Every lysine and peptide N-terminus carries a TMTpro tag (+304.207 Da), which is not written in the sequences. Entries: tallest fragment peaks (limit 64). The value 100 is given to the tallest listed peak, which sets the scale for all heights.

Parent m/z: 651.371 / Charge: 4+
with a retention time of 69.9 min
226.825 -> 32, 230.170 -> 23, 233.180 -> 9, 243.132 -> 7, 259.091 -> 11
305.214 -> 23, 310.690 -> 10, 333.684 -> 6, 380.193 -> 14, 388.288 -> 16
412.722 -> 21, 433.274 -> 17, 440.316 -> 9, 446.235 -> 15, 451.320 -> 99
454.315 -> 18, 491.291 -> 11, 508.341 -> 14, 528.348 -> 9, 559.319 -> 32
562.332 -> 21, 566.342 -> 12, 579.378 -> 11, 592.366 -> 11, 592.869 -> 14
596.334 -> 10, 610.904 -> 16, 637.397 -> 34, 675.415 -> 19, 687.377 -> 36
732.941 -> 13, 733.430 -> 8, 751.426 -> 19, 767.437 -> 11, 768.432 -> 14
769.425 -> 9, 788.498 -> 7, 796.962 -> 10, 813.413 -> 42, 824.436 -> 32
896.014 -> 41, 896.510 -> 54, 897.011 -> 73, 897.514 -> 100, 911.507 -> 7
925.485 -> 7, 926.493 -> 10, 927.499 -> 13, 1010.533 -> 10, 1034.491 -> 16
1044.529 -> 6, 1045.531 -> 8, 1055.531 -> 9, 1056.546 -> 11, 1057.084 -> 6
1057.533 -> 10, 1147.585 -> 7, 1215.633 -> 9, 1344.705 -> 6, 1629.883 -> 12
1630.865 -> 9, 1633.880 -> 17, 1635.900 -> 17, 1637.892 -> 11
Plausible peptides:
* WALLKDEQSVHQIAAER, 99%
Mods: only the fixed ones
Elemental formula: C104[13C]14H190N28[15N]4O33
Share of listed intensity explained: 22%
Cleavages seen: 11 of 16
Order not shown by the fragments: D6-E7, S9-V10, A14-R17
What each peak is: 305.21 [cleaved tag]; 412.72 [y7++]; 446.24 [y4]; 491.29 [b1]; 559.32 [y5]; 562.33 [b2]; 610.90 [b5++]; 675.42 [b3]; 687.38 [y6]; 732.94 [b7++]; 788.50 [b4]; 796.96 [b8++]; 824.44 [y7]; 1010.53 [y9]

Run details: Digested with trypsin. Acquisition was done on Orbitrap Fusion Lumos.